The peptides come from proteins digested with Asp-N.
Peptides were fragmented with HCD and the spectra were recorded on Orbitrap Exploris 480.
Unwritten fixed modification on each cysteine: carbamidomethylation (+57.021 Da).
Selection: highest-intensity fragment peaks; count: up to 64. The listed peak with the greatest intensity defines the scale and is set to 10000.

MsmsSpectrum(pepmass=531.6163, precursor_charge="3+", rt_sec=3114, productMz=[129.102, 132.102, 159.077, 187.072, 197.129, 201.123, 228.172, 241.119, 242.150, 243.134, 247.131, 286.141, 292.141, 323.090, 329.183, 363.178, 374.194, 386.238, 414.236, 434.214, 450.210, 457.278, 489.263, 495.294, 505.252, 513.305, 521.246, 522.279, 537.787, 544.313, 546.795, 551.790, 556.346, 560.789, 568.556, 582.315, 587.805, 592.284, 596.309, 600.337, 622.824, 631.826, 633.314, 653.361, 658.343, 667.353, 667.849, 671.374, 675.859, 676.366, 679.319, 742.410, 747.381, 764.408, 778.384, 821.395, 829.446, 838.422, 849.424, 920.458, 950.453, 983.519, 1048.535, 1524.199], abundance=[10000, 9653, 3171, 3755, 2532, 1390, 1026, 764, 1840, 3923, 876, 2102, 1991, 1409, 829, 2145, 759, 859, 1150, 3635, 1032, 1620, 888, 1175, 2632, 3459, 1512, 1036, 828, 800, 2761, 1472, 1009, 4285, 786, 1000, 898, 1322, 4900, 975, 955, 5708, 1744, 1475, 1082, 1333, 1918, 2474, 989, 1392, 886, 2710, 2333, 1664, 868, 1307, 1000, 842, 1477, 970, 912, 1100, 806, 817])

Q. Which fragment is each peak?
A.
mz,ion
132.102,y1+ +L
667.353,y7+
764.408,y8+ +P
187.072,b2+ +DA
286.141,b3+ +V
414.236,b4+ +K
513.305,b5+ +V
600.337,b6+ +S
671.374,b7+ +A
742.410,b8+ +A
829.446,b9+ +S
983.519,b11+ +PG
560.789,b12++ +H
596.309,b13++ +A
631.826,b14++ +A
242.150,y2-H2O+
243.134,y2-NH3+
747.381,y8-NH3+
374.194,y8-NH3++
495.294,b5-H2O+
653.361,b7-H2O+
551.790,b12-H2O++
622.824,b14-H2O++
658.343,b15-H2O++
159.077,a2+
386.238,a4+
228.172,int VK
292.141,int PGH
329.183,int VSAA
363.178,int PGHA
434.214,int PGHAA
505.252,int PGHAAA

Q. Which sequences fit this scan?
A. {"DAVKVSAASPGHAAAQL": 0.99}

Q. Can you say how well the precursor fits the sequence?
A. A theoretical m/z of 531.6179 puts the error at -3.0 ppm.